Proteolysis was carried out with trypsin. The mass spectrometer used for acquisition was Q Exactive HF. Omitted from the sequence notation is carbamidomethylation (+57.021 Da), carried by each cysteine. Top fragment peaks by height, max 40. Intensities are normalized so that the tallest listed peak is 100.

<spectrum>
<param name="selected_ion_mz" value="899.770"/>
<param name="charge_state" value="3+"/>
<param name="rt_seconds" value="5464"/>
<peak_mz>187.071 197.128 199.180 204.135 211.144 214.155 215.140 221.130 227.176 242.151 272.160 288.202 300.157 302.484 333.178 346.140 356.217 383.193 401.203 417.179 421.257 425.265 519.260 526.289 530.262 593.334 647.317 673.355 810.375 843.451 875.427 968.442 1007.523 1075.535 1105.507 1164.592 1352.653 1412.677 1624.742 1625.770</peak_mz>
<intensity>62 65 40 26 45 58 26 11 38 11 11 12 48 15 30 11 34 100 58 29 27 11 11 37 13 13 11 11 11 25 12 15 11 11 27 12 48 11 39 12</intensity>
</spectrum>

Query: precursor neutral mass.
The expression (m/z − 1.00728) × 3 evaluates to 2696.288 Da.

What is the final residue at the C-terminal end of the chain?
Lysine (K)

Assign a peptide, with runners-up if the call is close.
DALTFPLLSDPDHAVHSAYGAWGEK (confident, 99%)

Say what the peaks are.
b4-H2O+ = 383.19 | LT-H2O internal = 197.13 | b2+ = 187.07 | b4+ = 401.20 | b3+ = 300.16 | PL internal = 211.14 | LL-CO internal = 199.18 | y15+ = 1624.74 | LL internal = 227.18 | PLLSD internal = 526.29 | y3+ = 333.18 | y10+ = 1105.51 | LT internal = 215.14 | y9+ = 968.44 | b5-H2O+ = 530.26 | y13+ = 1412.68 | y7+ = 810.38 | y20++ = 1075.54 | y6+ = 647.32 | a3+ = 272.16 | y4+ = 519.26

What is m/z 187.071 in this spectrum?
The ion b2+ gives the peak at m/z 187.071; it corresponds to the first 2 residues (DA), charge 1+.

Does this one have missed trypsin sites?
No.